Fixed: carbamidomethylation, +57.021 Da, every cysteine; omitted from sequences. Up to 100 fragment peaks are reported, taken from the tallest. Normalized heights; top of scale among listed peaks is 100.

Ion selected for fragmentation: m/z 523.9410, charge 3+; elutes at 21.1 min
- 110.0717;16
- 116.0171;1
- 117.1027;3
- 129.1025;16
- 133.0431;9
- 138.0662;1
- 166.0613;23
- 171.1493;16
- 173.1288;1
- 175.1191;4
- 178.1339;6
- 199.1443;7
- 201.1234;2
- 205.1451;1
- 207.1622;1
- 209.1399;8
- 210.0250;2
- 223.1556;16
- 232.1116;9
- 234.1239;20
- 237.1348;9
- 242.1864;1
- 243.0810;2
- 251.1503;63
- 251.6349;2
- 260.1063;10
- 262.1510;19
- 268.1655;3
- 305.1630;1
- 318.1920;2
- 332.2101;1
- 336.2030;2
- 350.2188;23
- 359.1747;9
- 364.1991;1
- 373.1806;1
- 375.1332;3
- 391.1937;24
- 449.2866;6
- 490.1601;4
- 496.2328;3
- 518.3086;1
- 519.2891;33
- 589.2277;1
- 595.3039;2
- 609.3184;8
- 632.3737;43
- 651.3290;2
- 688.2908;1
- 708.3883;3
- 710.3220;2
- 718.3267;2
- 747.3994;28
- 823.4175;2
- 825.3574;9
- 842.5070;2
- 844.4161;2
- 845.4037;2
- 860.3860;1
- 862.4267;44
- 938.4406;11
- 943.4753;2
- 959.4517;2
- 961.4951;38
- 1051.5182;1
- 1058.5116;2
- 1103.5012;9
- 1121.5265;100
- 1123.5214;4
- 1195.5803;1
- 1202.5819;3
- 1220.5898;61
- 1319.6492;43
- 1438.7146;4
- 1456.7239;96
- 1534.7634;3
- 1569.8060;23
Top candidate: LHVVCVDDLKESR (prob. 99%)
Calculated monoisotopic mass: 1568.7981 Da
Bond coverage: 12 of 12
Source protein: Cyst specific protein CSP 21, putative (ACA1_075240, L8HFK9)
Species: Acanthamoeba castellanii
Neutral mass: 1568.801 Da
Ions assigned: 175.1191 = y1, 262.1510 = y2, 391.1937 = y3, 519.2891 = y4, 632.3737 = y5, 747.3994 = y6, 862.4267 = y7, 961.4951 = y8, 1121.5265 = y9, 1220.5898 = y10, 1456.7239 = y12, 251.1503 = b2, 350.2188 = b3, 449.2866 = b4, 609.3184 = b5, 305.1630 = b5++, 708.3883 = b6, 823.4175 = b7, 938.4406 = b8, 1051.5182 = b9, 373.1806 = y3-H2O, 251.6349 = y4-NH3++, 844.4161 = y7-H2O, 845.4037 = y7-NH3, 1202.5819 = y10-H2O, 651.3290 = y11-H2O++, 1438.7146 = y12-H2O, 332.2101 = b3-H2O, 223.1556 = a2, 1569.8060 = p, 171.1493 = internal-VV-CO, 199.1443 = internal-VV, 209.1399 = internal-HV-CO, 232.1116 = internal-VC-CO, 237.1348 = internal-HV, 242.1864 = internal-LK, 260.1063 = internal-VC, 336.2030 = internal-HVV, 359.1747 = internal-VVC, 375.1332 = internal-CVD, 490.1601 = internal-CVDD, 496.2328 = internal-HVVC, 110.0717 = Imm-H, 133.0431 = Imm-C(cam)

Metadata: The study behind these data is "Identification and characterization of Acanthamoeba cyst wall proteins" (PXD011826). Species: Acanthamoeba castellanii str. Neff. Experimental condition: strain: Neff; material: purified mature cyst walls. Proteins were subjected to digestion with trypsin.